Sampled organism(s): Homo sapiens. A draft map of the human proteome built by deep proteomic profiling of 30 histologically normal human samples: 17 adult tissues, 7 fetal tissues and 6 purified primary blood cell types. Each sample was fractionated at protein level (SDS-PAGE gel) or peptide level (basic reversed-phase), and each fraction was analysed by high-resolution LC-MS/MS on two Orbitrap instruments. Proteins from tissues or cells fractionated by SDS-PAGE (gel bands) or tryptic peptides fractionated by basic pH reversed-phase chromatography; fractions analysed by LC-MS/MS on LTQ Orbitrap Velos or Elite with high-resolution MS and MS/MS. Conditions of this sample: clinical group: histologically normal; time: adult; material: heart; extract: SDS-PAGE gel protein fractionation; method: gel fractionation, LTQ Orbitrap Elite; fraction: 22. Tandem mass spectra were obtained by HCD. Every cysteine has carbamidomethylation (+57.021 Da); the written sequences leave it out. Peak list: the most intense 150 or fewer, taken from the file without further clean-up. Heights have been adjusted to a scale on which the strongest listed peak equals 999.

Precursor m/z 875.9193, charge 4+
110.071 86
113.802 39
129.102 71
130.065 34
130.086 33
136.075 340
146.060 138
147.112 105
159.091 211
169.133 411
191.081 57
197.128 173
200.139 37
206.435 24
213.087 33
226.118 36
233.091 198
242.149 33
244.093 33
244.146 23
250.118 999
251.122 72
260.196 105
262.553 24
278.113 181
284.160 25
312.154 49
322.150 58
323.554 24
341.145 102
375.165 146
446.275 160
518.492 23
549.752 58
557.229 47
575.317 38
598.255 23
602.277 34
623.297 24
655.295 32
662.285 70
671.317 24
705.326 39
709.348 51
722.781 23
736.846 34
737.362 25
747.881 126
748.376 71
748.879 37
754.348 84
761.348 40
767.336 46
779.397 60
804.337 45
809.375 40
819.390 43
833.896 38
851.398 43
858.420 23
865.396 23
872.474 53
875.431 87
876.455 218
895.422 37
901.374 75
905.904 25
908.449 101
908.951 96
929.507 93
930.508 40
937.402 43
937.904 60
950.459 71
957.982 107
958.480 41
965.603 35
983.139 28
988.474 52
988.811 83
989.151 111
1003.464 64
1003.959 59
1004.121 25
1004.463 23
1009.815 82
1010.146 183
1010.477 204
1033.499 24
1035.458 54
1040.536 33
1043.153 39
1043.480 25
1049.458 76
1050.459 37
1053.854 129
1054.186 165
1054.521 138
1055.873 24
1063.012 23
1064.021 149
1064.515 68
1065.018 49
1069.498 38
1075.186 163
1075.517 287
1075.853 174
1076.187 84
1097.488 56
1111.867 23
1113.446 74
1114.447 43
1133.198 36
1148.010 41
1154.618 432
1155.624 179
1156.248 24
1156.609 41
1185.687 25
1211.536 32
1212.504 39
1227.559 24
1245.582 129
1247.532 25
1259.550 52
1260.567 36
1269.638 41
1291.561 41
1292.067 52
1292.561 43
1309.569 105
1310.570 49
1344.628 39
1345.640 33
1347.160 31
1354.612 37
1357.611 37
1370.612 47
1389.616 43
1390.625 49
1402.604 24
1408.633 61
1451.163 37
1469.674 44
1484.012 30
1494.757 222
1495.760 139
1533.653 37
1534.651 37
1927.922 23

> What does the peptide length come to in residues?
The peptide is 31 residues long.

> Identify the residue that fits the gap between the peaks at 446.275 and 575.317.
Subtraction gives 129.042, which matches the residue mass of glutamate (E) (129.043).

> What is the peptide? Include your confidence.
NYPVPVRDDGNM[Oxidation]PDVPSHPQDPQGPSLEWLK [firm]

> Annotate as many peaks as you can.
110.07: immonium H
129.10: y1-H2O
130.09: y1-NH3
136.08: immonium Y
147.11: y1
159.09: immonium W
169.13: internal-PV-CO
197.13: internal-PV
213.09: internal-PD
226.12: internal-PQ
244.09: internal-QD
250.12: a2
251.12: a2 M+1
260.20: y2
278.11: b2
284.16: internal-VPS
312.15: internal-PDV
322.15: internal-PSH
341.15: internal-PQD
375.17: b3
446.28: y3
575.32: y4
662.29: internal-PSHPQD
747.88: y13^2
908.45: y16^2
908.95: y16^2 M+1
929.51: y8
930.51: y8 M+1
957.98: y17^2
958.48: y17^2 M+1
1009.82: y27^3
1010.15: y27^3 M+1
1010.48: y27^3 M+2
1040.54: y9-NH3
1064.02: y19^2
1064.52: y19^2 M+1
1065.02: y19^2 M+2
1075.19: y29^3
1075.52: y29^3 M+1
1075.85: y29^3 M+2
1076.19: y29^3 M+3
1154.62: y10
1155.62: y10 M+1
1269.64: y11
1354.61: b25-H2O^2
1494.76: y13
1495.76: y13 M+1

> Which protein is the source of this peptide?
NADH dehydrogenase [ubiquinone] 1 alpha subcomplex subunit 3 (NDUFA3, O95167), residues 52 to 82.

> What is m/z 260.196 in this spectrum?
The peak at m/z 260.196 is y2: the last 2 residues (LK), charge 1+.